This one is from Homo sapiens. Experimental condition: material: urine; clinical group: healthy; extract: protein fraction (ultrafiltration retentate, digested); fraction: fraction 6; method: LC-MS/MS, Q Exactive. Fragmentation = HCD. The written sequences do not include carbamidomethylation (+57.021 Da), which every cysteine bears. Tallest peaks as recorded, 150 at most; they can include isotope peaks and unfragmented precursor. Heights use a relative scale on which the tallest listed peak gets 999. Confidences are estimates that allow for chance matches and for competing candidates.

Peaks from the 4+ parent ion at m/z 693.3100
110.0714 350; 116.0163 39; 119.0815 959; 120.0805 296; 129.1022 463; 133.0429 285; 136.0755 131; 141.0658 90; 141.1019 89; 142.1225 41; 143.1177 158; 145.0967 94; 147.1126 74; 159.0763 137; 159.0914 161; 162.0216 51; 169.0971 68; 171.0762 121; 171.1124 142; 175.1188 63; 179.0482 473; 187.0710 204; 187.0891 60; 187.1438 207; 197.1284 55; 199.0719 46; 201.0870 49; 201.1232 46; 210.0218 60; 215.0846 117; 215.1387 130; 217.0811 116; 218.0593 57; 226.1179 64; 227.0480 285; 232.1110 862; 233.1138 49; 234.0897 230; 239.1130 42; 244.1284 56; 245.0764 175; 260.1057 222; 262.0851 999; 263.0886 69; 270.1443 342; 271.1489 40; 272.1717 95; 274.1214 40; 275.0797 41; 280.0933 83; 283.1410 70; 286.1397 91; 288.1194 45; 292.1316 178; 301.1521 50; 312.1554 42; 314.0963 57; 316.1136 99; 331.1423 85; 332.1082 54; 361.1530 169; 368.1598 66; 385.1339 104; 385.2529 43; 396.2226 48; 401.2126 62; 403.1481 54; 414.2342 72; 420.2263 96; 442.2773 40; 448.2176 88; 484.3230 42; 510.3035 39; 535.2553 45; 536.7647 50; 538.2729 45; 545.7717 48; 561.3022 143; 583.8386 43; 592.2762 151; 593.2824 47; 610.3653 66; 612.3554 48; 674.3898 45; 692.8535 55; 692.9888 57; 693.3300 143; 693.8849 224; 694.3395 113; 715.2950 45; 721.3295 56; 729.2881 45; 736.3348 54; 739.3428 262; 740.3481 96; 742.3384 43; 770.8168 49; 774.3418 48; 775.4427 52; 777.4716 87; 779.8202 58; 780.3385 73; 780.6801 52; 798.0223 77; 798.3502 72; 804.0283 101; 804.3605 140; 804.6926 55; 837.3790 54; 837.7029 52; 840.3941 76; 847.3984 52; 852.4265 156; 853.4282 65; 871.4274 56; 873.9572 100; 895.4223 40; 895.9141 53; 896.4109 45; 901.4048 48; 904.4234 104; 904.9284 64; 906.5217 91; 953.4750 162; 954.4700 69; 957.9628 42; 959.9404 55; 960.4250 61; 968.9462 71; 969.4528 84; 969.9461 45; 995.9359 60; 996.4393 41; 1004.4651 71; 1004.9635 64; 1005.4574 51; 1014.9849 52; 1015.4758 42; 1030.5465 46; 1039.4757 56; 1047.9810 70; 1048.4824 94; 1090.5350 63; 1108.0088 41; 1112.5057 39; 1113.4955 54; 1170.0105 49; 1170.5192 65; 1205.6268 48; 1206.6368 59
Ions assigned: y(1)+ +C 179.0482, y(2)+ +L 292.1316, y(3)+ +K 420.2263, y(4)+ +D 535.2553, y(5)+ +G 592.2762, y(6)+ +F 739.3428, y(7)+ +L 852.4265, y(8)+ +T 953.4750, y(9)+ +H 1090.5350, y(9)++ 545.7717, y(14)++ 847.3984, y(15)++ +N 904.4234, y(16)++ +E 968.9462, y(17)++ +A 1004.4651, y(18)++ +S 1047.9810, y(19)++ +E 1112.5057, y(20)++ +D 1170.0105, y(20)+++ 780.3385, y(21)+++ +A 804.0283, b(2)+ +TC 262.0851, b(3)+ +V 361.1530, y(2)-H2O+ 274.1214, y(6)-H2O+ 721.3295, y(9)-H2O++ 536.7647, y(15)-H2O++ 895.4223, y(15)-NH3++ 895.9141, y(16)-H2O++ 959.9404, y(16)-NH3++ 960.4250, y(18)-NH3++ 1039.4757, a(2)+ 234.0897, int(VAD) 286.1397, int(ESA) 288.1194, int(GDK) 301.1521, int(DES-H2O) 314.0963, int(ADE) 316.1136, int(CVA) 331.1423, int(DES) 332.1082, int(ADES) 403.1481, int(GDKL) 414.2342, int(FGDK) 448.2176, imm. H 110.0714, imm. F 120.0805, imm. C(cam) 133.0429, b(2)+ isotope 263.0886, y(5)+ isotope 593.2824, y(6)+ isotope 740.3481, y(20)+++ isotope 780.6801, y(21)+++ isotope 804.3605, y(21)+++ 2nd isotope 804.6926, y(7)+ isotope 853.4282, y(15)-NH3++ isotope 896.4109, y(15)++ isotope 904.9284, y(8)+ isotope 954.4700, y(16)++ isotope 969.4528, y(16)++ 2nd isotope 969.9461, y(17)++ isotope 1004.9635, y(17)++ 2nd isotope 1005.4574, y(18)++ isotope 1048.4824, y(20)++ isotope 1170.5192
Best candidate: TCVADESAENCDKSLHTLFGDKLC
Confidence in the match: 0.99
Theoretical neutral mass: 2769.2044 Da; Error: +2.3 ppm; Organism: Homo sapiens; Measured neutral mass: 2769.211 Da